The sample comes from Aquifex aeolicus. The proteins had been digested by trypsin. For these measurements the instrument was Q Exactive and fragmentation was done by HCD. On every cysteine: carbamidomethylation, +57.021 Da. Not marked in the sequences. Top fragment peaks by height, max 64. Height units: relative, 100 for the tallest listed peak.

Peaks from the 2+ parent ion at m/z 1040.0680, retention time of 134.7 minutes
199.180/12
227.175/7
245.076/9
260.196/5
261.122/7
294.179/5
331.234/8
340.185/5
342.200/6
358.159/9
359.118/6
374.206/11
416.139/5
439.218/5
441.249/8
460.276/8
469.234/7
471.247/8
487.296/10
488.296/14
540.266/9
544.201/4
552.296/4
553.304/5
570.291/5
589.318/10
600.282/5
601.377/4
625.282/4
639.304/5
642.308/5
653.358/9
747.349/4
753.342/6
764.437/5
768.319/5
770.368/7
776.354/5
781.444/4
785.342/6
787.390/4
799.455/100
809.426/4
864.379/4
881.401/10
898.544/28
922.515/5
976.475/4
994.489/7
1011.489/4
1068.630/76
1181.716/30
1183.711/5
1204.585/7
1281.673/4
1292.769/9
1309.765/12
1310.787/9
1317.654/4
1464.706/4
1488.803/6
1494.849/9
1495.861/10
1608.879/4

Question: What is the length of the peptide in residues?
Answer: 19 amino acid residues.

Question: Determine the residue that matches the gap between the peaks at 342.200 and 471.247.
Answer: Gap 129.047: glutamate (E), residue mass 129.043.

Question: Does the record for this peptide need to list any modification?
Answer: No reportable modification.

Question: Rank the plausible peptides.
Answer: LIDENGQQIGIVPIEEALK
Confidence: 99%

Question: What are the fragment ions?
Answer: y2 (260.196) | y3 (331.234) | y4 (460.276) | y5 (589.318) | y7 (799.455) | y10 (1068.630) | y11 (1181.716) | y12 (1309.765) | y14 (1494.849) | y15 (1608.879) | b2 (227.175) | b3 (342.200) | b4 (471.247) | b6 (642.308) | b7 (770.368) | y7-H2O (781.444) | b6-NH3 (625.282) | b7-NH3 (753.342) | b8-NH3 (881.401) | b9-NH3 (994.489) | a2 (199.180) | internal-DE (245.076) | internal-PIE (340.185) | internal-IDE (358.159) | internal-DEN (359.118) | internal-DENG (416.139) | internal-PIEEA (540.266) | y14 M+1 (1495.861)

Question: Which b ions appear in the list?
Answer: b2, b3, b4, b6 and b7.

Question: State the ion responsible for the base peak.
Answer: You are looking at y7 at m/z 799.455, which corresponds to the last 7 residues (PIEEALK), charge 1+.

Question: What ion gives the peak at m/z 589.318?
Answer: It is y5 at m/z 589.318: the last 5 residues (EEALK), charge 1+.

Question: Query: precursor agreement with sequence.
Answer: From the calculated m/z, 1040.0702, an error of -2.2 ppm follows.